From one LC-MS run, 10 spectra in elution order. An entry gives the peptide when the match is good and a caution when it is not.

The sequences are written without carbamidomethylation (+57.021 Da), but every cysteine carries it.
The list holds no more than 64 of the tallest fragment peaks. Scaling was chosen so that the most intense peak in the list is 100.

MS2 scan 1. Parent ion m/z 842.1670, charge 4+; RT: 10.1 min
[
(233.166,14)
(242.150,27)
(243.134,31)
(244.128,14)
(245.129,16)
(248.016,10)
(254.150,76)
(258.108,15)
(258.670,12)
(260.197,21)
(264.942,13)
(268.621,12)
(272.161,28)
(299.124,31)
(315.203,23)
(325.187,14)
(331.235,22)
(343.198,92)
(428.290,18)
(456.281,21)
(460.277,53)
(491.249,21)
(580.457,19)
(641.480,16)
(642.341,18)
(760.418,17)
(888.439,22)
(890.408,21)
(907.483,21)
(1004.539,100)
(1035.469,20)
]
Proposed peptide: LTGALFSEDKDSPYANLIAAREDNAQDEAIK
Estimated probability: 60%
Peak labels:
[
(233.166,14) = ?
(242.150,27) = GAL internal
(243.134,31) = ?
(244.128,14) = DK internal
(245.129,16) = ?
(248.016,10) = ?
(254.150,76) = b3-H2O
(258.108,15) = ?
(258.670,12) = ?
(260.197,21) = y2
(264.942,13) = ?
(268.621,12) = ?
(272.161,28) = b3
(299.124,31) = ?
(315.203,23) = a4
(325.187,14) = b4-H2O
(331.235,22) = y3
(343.198,92) = b4
(428.290,18) = a5
(456.281,21) = b5
(460.277,53) = y4
(491.249,21) = ?
(580.457,19) = ?
(641.480,16) = ?
(642.341,18) = ?
(760.418,17) = ?
(888.439,22) = y8
(890.408,21) = ?
(907.483,21) = ?
(1004.539,100) = ?
(1035.469,20) = ?
]

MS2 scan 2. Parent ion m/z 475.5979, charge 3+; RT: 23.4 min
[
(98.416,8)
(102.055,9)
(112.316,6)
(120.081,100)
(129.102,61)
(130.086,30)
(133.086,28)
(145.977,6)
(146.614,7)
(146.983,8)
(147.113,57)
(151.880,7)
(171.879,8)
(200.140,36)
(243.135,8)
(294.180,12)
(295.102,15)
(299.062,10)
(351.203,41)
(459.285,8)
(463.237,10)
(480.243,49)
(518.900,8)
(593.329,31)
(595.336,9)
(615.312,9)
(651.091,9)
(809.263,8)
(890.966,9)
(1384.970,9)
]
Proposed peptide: NIKFESLIEGFK
Estimated probability: 90%
Peak labels:
[
(98.416,8) = ?
(102.055,9) = Imm-E
(112.316,6) = ?
(120.081,100) = Imm-F
(129.102,61) = y1-H2O
(130.086,30) = y1-NH3
(133.086,28) = ?
(145.977,6) = ?
(146.614,7) = ?
(146.983,8) = ?
(147.113,57) = y1
(151.880,7) = ?
(171.879,8) = ?
(200.140,36) = a2
(243.135,8) = IE internal
(294.180,12) = y2
(295.102,15) = ?
(299.062,10) = ?
(351.203,41) = y3
(459.285,8) = ?
(463.237,10) = ?
(480.243,49) = y4
(518.900,8) = ?
(593.329,31) = y5
(595.336,9) = ?
(615.312,9) = b5-NH3
(651.091,9) = ?
(809.263,8) = ?
(890.966,9) = ?
(1384.970,9) = ?
]

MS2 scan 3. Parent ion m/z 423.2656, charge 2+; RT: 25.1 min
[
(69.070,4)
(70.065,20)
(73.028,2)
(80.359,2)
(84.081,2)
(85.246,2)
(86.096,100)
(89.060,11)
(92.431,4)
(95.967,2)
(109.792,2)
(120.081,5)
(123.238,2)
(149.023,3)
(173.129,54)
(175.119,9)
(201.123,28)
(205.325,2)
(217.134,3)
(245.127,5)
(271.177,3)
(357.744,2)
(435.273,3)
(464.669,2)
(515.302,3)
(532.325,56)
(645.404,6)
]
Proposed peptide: SLIPFLR
Estimated probability: 70%
Peak labels:
[
(69.070,4) = ?
(70.065,20) = Imm-P
(73.028,2) = ?
(80.359,2) = ?
(84.081,2) = ?
(85.246,2) = ?
(86.096,100) = Imm-L/I
(89.060,11) = ?
(92.431,4) = ?
(95.967,2) = ?
(109.792,2) = ?
(120.081,5) = Imm-F
(123.238,2) = ?
(149.023,3) = ?
(173.129,54) = a2
(175.119,9) = y1
(201.123,28) = b2
(205.325,2) = ?
(217.134,3) = PF-CO internal
(245.127,5) = PF internal
(271.177,3) = y2-NH3
(357.744,2) = ?
(435.273,3) = y3
(464.669,2) = ?
(515.302,3) = y4-NH3
(532.325,56) = y4
(645.404,6) = y5
]

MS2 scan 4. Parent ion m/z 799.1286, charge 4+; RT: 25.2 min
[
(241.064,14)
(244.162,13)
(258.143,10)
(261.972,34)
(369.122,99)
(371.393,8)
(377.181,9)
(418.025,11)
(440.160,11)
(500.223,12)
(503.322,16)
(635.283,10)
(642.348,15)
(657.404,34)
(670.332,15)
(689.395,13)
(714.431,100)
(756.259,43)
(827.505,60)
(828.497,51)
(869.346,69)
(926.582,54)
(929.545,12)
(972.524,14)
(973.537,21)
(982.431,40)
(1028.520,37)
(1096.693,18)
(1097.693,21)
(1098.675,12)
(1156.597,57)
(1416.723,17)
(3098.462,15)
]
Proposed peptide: EDHCDVLINSAGYGVFGSVEDTPIDEVKK
Estimated probability: 90%
Peak labels:
[
(241.064,14) = ?
(244.162,13) = ?
(258.143,10) = ?
(261.972,34) = ?
(369.122,99) = ?
(371.393,8) = ?
(377.181,9) = GYGV internal
(418.025,11) = ?
(440.160,11) = ?
(500.223,12) = ?
(503.322,16) = y4
(635.283,10) = ?
(642.348,15) = ?
(657.404,34) = ?
(670.332,15) = ?
(689.395,13) = ?
(714.431,100) = ?
(756.259,43) = b6
(827.505,60) = ?
(828.497,51) = y7
(869.346,69) = b7
(926.582,54) = ?
(929.545,12) = y8
(972.524,14) = ?
(973.537,21) = ?
(982.431,40) = b8
(1028.520,37) = ?
(1096.693,18) = ?
(1097.693,21) = ?
(1098.675,12) = ?
(1156.597,57) = ?
(1416.723,17) = y13
(3098.462,15) = ?
]

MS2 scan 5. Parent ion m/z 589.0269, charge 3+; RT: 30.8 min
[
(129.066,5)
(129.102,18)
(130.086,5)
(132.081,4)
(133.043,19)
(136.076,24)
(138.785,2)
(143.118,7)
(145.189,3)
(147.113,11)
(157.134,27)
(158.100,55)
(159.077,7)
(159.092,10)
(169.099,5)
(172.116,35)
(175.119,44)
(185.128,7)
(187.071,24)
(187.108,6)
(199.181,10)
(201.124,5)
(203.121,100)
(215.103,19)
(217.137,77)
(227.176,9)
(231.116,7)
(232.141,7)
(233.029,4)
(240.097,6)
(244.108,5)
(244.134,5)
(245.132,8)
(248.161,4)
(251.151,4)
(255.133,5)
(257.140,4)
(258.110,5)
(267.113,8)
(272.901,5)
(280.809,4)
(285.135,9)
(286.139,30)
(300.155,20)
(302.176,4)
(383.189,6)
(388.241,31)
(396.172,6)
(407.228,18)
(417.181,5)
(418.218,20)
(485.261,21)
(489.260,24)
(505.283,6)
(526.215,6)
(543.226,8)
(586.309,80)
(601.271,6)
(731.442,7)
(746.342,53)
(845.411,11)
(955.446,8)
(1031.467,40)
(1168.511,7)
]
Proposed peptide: no peptide assigned

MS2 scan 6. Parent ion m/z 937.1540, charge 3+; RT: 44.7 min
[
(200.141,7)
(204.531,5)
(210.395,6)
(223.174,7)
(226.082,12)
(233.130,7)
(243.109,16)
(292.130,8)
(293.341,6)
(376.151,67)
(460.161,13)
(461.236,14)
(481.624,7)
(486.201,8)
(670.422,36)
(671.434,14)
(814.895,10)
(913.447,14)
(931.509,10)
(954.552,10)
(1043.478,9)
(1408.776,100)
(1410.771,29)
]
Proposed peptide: NQGCLVIQPYDIPAGAGTFHPATLLR
Estimated probability: 60%
Peak labels:
[
(200.141,7) = ?
(204.531,5) = ?
(210.395,6) = ?
(223.174,7) = ?
(226.082,12) = b2-NH3
(233.130,7) = ?
(243.109,16) = b2
(292.130,8) = ?
(293.341,6) = ?
(376.151,67) = PYD internal
(460.161,13) = b4
(461.236,14) = ?
(481.624,7) = ?
(486.201,8) = ?
(670.422,36) = y6
(671.434,14) = ?
(814.895,10) = ?
(913.447,14) = b8
(931.509,10) = ?
(954.552,10) = y8
(1043.478,9) = ?
(1408.776,100) = y14
(1410.771,29) = ?
]

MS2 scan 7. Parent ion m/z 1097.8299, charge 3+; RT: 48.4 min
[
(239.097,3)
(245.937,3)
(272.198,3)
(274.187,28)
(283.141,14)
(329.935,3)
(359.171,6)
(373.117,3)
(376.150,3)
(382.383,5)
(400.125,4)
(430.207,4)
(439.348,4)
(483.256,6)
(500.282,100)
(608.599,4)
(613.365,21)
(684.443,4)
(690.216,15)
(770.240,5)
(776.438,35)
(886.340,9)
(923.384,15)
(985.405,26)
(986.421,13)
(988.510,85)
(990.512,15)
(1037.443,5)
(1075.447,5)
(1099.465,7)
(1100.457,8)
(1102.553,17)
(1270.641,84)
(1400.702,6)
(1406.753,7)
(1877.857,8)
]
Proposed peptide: unassigned

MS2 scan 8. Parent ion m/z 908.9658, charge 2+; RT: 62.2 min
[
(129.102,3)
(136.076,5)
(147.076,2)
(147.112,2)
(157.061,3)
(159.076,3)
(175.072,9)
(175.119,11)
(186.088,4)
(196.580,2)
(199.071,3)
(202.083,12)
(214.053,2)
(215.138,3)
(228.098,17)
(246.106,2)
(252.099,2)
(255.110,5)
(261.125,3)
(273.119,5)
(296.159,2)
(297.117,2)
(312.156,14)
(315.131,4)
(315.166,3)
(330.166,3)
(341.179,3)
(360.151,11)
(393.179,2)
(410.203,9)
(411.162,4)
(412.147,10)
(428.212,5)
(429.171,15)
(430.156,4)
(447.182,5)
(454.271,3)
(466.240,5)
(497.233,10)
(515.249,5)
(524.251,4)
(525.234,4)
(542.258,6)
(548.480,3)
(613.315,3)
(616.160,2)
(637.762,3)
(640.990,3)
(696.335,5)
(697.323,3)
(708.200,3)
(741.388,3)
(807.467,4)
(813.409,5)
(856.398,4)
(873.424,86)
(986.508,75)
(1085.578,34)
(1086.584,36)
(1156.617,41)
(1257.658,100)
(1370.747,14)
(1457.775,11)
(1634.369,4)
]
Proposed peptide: SSANSITAVLPYFGYAR
Estimated probability: 99%
Peak labels:
[
(129.102,3) = ?
(136.076,5) = Imm-Y
(147.076,2) = a2
(147.112,2) = ?
(157.061,3) = b2-H2O
(159.076,3) = SA internal
(175.072,9) = b2
(175.119,11) = y1
(186.088,4) = AN internal
(196.580,2) = ?
(199.071,3) = ?
(202.083,12) = NS internal
(214.053,2) = ?
(215.138,3) = IT internal
(228.098,17) = b3-H2O
(246.106,2) = b3
(252.099,2) = ?
(255.110,5) = SAN-H2O internal
(261.125,3) = PY internal
(273.119,5) = SAN internal
(296.159,2) = ?
(297.117,2) = ?
(312.156,14) = ?
(315.131,4) = ?
(315.166,3) = NSI internal
(330.166,3) = ?
(341.179,3) = ?
(360.151,11) = b4
(393.179,2) = ?
(410.203,9) = ?
(411.162,4) = ?
(412.147,10) = ?
(428.212,5) = ?
(429.171,15) = b5-H2O
(430.156,4) = b5-NH3
(447.182,5) = b5
(454.271,3) = ?
(466.240,5) = y4
(497.233,10) = ?
(515.249,5) = ?
(524.251,4) = ?
(525.234,4) = ?
(542.258,6) = b6-H2O
(548.480,3) = ?
(613.315,3) = y5
(616.160,2) = ?
(637.762,3) = ?
(640.990,3) = ?
(696.335,5) = ?
(697.323,3) = ?
(708.200,3) = ?
(741.388,3) = ?
(807.467,4) = ?
(813.409,5) = b9-H2O
(856.398,4) = y7-NH3
(873.424,86) = y7
(986.508,75) = y8
(1085.578,34) = y9
(1086.584,36) = y9 iso1
(1156.617,41) = y10
(1257.658,100) = y11
(1370.747,14) = y12
(1457.775,11) = y13
(1634.369,4) = ?
]

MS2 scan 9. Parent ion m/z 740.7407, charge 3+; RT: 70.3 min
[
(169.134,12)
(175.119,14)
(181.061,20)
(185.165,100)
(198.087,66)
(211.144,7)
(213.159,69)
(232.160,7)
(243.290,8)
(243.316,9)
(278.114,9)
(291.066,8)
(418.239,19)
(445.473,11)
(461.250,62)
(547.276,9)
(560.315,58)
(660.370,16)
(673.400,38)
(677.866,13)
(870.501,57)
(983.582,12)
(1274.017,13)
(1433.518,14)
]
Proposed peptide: IVIDLM(ox)GADHGVLPIIEGVSR
Estimated probability: 90%
Peak labels:
[
(169.134,12) = ?
(175.119,14) = y1
(181.061,20) = ?
(185.165,100) = a2
(198.087,66) = ?
(211.144,7) = LP internal
(213.159,69) = b2
(232.160,7) = ?
(243.290,8) = ?
(243.316,9) = ?
(278.114,9) = ?
(291.066,8) = ?
(418.239,19) = y4
(445.473,11) = ?
(461.250,62) = ?
(547.276,9) = y5
(560.315,58) = ?
(660.370,16) = y6
(673.400,38) = ?
(677.866,13) = ?
(870.501,57) = y8
(983.582,12) = y9
(1274.017,13) = ?
(1433.518,14) = ?
]

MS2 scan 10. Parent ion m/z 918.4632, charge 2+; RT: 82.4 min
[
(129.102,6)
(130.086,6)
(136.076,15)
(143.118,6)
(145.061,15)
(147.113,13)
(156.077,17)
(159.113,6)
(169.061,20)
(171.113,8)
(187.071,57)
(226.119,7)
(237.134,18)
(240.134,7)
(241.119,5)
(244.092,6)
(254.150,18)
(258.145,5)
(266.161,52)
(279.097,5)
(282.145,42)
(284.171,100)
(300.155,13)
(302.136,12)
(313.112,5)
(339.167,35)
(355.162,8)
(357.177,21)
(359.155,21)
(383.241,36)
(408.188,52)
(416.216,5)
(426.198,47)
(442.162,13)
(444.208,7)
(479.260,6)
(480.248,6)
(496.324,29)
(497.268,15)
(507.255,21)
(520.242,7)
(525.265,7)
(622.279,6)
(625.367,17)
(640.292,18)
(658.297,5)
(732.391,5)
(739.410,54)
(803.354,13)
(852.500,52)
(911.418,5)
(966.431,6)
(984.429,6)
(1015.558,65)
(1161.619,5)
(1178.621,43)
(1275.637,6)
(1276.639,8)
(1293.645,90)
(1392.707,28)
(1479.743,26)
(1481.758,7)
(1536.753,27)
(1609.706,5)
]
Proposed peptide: EGLGSVDYYINELVHK
Estimated probability: 99%
Peak labels:
[
(129.102,6) = y1-H2O
(130.086,6) = y1-NH3
(136.076,15) = Imm-Y
(143.118,6) = GL-CO internal
(145.061,15) = GS internal
(147.113,13) = y1
(156.077,17) = ?
(159.113,6) = ?
(169.061,20) = b2-H2O
(171.113,8) = GL internal
(187.071,57) = b2
(226.119,7) = ?
(237.134,18) = VH internal
(240.134,7) = LGS-H2O internal
(241.119,5) = ?
(244.092,6) = NE internal
(254.150,18) = ?
(258.145,5) = LGS internal
(266.161,52) = y2-H2O
(279.097,5) = DY internal
(282.145,42) = b3-H2O
(284.171,100) = y2
(300.155,13) = b3
(302.136,12) = SVD internal
(313.112,5) = ?
(339.167,35) = b4-H2O
(355.162,8) = ?
(357.177,21) = b4
(359.155,21) = GSVD internal
(383.241,36) = y3
(408.188,52) = ?
(416.216,5) = a5
(426.198,47) = b5-H2O
(442.162,13) = DYY internal
(444.208,7) = b5
(479.260,6) = ELVH internal
(480.248,6) = ?
(496.324,29) = y4
(497.268,15) = ?
(507.255,21) = ?
(520.242,7) = YINE internal
(525.265,7) = b6-H2O
(622.279,6) = ?
(625.367,17) = y5
(640.292,18) = b7-H2O
(658.297,5) = ?
(732.391,5) = ?
(739.410,54) = y6
(803.354,13) = b8-H2O
(852.500,52) = y7
(911.418,5) = ?
(966.431,6) = ?
(984.429,6) = b9
(1015.558,65) = y8
(1161.619,5) = ?
(1178.621,43) = y9
(1275.637,6) = y10-H2O
(1276.639,8) = y10-H2O iso1
(1293.645,90) = y10
(1392.707,28) = y11
(1479.743,26) = y12
(1481.758,7) = ?
(1536.753,27) = ?
(1609.706,5) = ?
]

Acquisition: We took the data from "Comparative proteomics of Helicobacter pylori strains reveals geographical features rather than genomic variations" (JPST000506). The study profiles the whole proteomes of 7 Helicobacter pylori strains by LC-MS/MS. It searches the data against a non-redundant tryptic peptide database built from 52 sequenced H. pylori genomes, so that strains without a sequenced genome can also be analysed. Strains are clustered by proteome profile and compared with genome-based clustering, and phosphorylation sites are identified. Sample details: organism: Helicobacter pylori. Digestion: trypsin.